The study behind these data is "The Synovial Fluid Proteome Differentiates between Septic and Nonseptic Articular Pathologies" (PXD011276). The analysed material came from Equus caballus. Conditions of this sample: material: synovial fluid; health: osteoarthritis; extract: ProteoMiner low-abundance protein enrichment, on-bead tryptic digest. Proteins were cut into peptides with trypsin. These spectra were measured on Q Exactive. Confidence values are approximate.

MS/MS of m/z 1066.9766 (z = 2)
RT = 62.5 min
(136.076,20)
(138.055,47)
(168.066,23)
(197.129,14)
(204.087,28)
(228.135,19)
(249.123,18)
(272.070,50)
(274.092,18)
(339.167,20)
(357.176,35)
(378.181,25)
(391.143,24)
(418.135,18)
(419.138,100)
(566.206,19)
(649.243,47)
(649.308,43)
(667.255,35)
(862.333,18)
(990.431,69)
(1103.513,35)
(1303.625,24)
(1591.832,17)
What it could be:
  C[Carbamidomethyl]Q[Ammonia-loss]FFTYSLLPEDC[Carbamidomethyl]RGEK (medium)
Peak assignments: 136.08 is immonium Y, 249.12 is internal FT, 272.07 is b2, 391.14 is a3, 419.14 is b3, 566.21 is b4, 649.24 is b5-H2O, 649.31 is y5, 667.26 is b5, 990.43 is y8, 1103.51 is y9, 1303.63 is y11